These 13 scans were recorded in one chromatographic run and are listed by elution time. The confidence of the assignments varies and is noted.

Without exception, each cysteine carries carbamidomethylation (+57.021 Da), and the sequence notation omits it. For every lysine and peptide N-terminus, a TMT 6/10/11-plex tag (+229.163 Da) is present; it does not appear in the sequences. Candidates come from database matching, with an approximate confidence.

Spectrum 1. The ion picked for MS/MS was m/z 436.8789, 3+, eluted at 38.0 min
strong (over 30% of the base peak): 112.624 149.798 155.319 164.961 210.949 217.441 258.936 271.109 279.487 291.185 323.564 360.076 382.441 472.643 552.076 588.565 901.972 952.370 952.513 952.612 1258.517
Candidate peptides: not identified

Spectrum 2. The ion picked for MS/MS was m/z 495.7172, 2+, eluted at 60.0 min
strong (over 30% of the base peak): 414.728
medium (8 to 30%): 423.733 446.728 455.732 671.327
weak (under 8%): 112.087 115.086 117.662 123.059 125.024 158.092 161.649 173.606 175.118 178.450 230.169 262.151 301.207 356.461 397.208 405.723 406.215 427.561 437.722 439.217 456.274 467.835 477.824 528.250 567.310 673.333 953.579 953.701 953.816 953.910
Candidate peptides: no peptide assigned

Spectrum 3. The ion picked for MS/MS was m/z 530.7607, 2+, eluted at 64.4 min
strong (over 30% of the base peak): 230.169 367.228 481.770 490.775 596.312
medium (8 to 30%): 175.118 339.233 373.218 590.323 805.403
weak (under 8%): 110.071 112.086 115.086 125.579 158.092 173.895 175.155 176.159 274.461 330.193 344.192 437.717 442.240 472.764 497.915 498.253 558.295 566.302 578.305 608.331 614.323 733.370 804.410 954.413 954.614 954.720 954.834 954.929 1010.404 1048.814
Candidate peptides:
1) HPGS(ph)PTR, probability 0.85
2) another sequence or form, probability 0.15
Elemental formula: C39[13C]4H71N13[15N]O15P
Precursor mass error: +0.3 ppm
Taxon: Chlamydomonas reinhardtii
Fragment annotation:
481.770: parent-H3PO4²⁺
230.169: intact tag
596.312: y6-H3PO4
367.228: b1
175.118: y1
373.218: y3
339.233: a1
590.323: b4-H3PO4
112.086: immonium R-NH3
344.192: b5-H3PO4²⁺
158.092: y1-NH3
110.071: immonium H
442.240: y4-H3PO4

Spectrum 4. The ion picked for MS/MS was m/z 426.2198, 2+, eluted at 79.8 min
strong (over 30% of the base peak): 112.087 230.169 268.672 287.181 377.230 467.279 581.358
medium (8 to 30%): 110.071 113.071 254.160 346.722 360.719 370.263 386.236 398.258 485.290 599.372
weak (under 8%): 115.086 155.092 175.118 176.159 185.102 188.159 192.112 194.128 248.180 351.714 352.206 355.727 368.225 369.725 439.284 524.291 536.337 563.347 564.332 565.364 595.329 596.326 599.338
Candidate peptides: no peptide assigned

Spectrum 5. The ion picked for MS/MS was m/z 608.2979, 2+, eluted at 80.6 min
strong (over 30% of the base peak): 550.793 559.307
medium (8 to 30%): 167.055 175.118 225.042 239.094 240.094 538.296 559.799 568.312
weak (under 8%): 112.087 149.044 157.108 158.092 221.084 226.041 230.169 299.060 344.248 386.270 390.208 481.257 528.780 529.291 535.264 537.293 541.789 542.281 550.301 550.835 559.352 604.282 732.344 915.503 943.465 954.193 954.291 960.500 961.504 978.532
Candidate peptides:
1) RQS(ph)MTQR, probability 0.75
2) RQSMT(ph)QR, probability 0.05
3) another sequence or form, probability 0.20
Localization is not certain.
Fragment annotation (best match):
559.307: parent-H3PO4²⁺
175.118: y1
112.087: immonium R-NH3
230.169: intact tag
386.270: b1
732.344: y6-H3PO4
535.264: y4
604.282: y5-H3PO4
157.108: y1-H2O
158.092: y1-NH3

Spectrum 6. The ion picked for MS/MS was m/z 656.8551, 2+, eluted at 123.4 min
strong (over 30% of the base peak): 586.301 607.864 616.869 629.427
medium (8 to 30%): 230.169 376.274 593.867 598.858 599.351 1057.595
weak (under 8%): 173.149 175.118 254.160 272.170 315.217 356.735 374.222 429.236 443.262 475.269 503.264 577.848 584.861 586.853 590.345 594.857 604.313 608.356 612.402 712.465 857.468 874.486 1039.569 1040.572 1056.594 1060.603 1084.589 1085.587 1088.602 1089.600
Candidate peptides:
1) SGET(ph)PRK, probability 0.25
2) another sequence or form, probability 0.75
Fragment annotation:
607.864: parent-H3PO4²⁺
586.301: b4-H3PO4
629.427: y3
230.169: intact tag
376.274: y1
612.402: y3-NH3
254.160: int(PR)
503.264: b3
475.269: a3
356.735: y4-H3PO4²⁺
374.222: b2
712.465: y4-H3PO4

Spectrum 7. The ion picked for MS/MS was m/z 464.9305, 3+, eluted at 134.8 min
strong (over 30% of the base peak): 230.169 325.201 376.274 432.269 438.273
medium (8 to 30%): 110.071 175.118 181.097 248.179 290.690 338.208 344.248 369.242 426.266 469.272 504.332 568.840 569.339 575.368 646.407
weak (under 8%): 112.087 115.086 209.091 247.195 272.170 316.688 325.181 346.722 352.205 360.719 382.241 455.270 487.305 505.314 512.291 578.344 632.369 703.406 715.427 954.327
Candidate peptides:
1) RPPS(ph)AAQK, probability 0.99
Elemental formula: C52[13C]8H104N15[15N]2O18P
Precursor mass error: +0.3 ppm
Taxon: Chlamydomonas reinhardtii
Fragment annotation:
432.269: parent-H3PO4³⁺
325.201: b4-H3PO4²⁺
230.169: intact tag
376.274: y1
504.332: y2
646.407: y4
290.690: b3²⁺
575.368: y3
455.270: y7-H3PO4²⁺
112.087: immonium R-NH3
487.305: y2-NH3
715.427: y5-H3PO4
360.719: b5-H3PO4²⁺

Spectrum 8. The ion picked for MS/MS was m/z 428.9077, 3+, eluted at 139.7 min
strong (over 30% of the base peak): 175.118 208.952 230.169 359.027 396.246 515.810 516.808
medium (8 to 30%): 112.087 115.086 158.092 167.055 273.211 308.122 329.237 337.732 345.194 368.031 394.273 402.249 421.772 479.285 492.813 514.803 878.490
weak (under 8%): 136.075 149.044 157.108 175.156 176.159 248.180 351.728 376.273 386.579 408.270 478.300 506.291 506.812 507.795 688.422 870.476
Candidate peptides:
1) DKLAS(ph)GR, probability 0.70
2) another sequence or form, probability 0.30
Fragment annotation:
396.246: parent-H3PO4³⁺
230.169: intact tag
175.118: y1
421.772: y6-H3PO4²⁺
158.092: y1-NH3
112.087: immonium R-NH3
345.194: b1
408.270: b3²⁺
157.108: y1-H2O
351.728: b2²⁺
478.300: b5-H3PO4²⁺
506.812: b6-H3PO4²⁺

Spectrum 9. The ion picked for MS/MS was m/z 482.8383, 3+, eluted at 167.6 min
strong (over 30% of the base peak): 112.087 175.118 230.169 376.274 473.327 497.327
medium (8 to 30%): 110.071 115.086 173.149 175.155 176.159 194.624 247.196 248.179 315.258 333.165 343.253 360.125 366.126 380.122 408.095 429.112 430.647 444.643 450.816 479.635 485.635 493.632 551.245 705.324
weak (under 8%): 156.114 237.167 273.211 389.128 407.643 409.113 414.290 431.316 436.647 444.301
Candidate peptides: no peptide assigned

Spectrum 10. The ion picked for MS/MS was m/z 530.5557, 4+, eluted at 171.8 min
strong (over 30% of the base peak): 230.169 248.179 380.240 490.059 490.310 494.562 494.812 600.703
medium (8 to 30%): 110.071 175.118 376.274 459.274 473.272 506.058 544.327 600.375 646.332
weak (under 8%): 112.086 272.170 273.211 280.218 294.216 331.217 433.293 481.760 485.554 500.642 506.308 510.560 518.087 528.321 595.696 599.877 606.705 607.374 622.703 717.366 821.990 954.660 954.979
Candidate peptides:
1) KGDGEM(ox)IKT(ph)K, probability 0.30
2) another sequence or form, probability 0.70
Fragment annotation:
230.169: intact tag
380.240: b3²⁺
376.274: y1
506.058: parent-H3PO4⁴⁺
473.272: b5²⁺
506.308: parent-H3PO4⁴⁺ iso1
294.216: b1²⁺

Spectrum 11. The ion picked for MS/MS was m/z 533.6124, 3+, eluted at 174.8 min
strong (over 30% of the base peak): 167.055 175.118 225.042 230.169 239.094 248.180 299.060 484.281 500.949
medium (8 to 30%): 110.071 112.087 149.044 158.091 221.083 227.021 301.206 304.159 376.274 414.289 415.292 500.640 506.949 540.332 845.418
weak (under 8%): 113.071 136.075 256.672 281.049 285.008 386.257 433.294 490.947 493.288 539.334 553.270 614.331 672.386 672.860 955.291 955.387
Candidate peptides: no reliable match

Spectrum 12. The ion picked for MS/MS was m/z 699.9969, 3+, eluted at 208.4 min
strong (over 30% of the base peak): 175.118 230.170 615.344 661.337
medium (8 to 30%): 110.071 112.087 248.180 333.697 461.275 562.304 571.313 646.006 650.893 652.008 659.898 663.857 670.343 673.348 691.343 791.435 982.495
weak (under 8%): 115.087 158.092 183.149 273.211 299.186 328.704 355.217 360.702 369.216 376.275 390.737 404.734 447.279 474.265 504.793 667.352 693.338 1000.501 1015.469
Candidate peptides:
1) GRPGS(ph)AALSDM(ox)DPITER, probability 0.98
Elemental formula: C80[13C]4H142N24[15N]O33PS
Precursor mass error: -3.6 ppm
Taxon: Chlamydomonas reinhardtii
Fragment annotation:
615.344: y5
230.170: intact tag
175.118: y1
562.304: b10-H3PO4²⁺
333.697: b5-H3PO4²⁺
112.087: immonium R-NH3
461.275: b8-H3PO4²⁺
369.216: b6-H3PO4²⁺
504.793: b9-H3PO4²⁺
404.734: b7-H3PO4²⁺
299.186: b4²⁺
1015.469: y9-CH4SO
667.352: parent-H3PO4³⁺
158.092: y1-NH3
693.338: b12-H3PO4²⁺

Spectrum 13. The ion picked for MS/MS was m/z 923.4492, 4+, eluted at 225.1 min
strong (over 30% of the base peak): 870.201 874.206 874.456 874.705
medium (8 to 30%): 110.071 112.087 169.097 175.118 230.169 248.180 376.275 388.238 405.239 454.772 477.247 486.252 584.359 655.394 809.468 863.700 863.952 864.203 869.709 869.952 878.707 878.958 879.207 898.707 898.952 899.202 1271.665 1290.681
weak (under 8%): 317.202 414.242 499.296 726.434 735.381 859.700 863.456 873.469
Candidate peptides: none found

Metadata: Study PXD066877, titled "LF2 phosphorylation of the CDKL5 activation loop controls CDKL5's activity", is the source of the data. Sample origin: Chlamydomonas reinhardtii. Sample conditions: method: TMT 6-plex, Q Exactive Plus. The peptides come from proteins digested with trypsin. Fragmentation mode: HCD.